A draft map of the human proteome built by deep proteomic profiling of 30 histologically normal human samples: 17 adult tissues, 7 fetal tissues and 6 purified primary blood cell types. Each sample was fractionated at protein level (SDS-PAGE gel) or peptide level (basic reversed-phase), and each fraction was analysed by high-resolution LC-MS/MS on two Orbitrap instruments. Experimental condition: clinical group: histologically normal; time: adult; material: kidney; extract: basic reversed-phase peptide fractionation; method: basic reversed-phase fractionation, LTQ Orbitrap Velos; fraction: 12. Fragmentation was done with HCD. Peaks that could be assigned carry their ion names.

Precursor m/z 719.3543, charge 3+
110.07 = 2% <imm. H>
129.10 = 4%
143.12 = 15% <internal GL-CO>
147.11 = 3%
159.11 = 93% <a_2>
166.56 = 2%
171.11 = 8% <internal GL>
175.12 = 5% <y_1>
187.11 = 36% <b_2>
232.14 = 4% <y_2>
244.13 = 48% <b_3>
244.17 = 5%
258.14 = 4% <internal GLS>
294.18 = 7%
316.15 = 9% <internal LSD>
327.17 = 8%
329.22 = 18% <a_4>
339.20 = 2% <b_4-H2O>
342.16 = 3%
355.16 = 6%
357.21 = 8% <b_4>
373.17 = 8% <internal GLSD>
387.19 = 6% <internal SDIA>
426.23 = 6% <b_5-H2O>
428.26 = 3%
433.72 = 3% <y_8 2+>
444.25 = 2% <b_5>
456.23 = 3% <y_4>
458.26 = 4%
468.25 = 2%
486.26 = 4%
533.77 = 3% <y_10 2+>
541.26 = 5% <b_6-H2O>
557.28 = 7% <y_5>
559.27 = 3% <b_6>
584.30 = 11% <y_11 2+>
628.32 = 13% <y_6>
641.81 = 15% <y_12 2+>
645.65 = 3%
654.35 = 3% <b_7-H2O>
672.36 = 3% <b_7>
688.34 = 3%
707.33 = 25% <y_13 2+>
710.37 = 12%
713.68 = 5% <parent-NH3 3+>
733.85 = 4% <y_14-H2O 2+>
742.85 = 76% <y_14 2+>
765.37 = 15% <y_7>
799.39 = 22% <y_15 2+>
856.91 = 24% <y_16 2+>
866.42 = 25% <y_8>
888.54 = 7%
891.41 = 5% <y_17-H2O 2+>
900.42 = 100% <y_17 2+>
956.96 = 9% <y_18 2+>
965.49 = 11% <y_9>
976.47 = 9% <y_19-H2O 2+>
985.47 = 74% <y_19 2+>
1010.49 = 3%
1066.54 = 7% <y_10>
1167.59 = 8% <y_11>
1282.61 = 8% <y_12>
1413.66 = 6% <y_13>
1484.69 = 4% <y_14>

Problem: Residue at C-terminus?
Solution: R (arginine).

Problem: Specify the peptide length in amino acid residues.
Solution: Residue count: 21.

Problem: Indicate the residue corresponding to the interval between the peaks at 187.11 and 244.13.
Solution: Between the peaks lies a gap of 57.02, matching glycine (G), for which the residue mass is 57.02.

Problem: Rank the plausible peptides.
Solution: SVGLSDIAMDTTVTHATSHGR
ID confidence: 99%

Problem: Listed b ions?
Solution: b2, b3, b4, b5, b6 and b7.

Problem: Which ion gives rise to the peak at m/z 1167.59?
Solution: m/z 1167.59, ion y_11, the last 11 residues (TTVTHATSHGR), charge 1+.